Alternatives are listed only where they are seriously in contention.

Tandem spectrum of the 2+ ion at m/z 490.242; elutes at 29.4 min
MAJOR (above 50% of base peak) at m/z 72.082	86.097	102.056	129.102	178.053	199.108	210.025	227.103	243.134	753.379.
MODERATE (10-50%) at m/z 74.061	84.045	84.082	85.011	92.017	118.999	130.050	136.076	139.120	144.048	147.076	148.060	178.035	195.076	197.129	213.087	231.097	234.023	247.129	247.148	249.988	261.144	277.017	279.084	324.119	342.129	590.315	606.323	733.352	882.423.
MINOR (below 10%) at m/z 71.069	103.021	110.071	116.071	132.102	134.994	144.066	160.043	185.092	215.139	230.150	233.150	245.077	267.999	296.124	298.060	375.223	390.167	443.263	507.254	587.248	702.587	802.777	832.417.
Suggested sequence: PEYGGTKVE
Match probability: 99%
Mods: none
Formula: C43H66N10O16
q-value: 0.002
Protein's organism: Tenebrio molitor
Measured neutral mass: 978.469 Da
Peak assignments:
72.08,imm V
74.06,imm T
84.05,imm E-H2O
84.08,imm K-NH3
102.06,imm E
130.05,y1-H2O
136.08,imm Y
148.06,y1
199.11,a2
227.10,b2
247.13,y2
375.22,y3
390.17,b3
587.25,b6-H2O
590.32,y6
733.35,b7
753.38,y7
832.42,b8
882.42,y8

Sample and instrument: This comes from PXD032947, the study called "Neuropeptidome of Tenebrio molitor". The sample analysed here came from Tenebrio molitor. CNS tissue extracts, partly reduced, carbamidomethylated and digested with Lys-C and trypsin; desalted on SDB-RPS StageTips; nanoLC on in-house 50 cm C18 column (formic acid/acetonitrile gradient) coupled to Q Exactive Plus. No protease digestion was performed before the peptides were measured.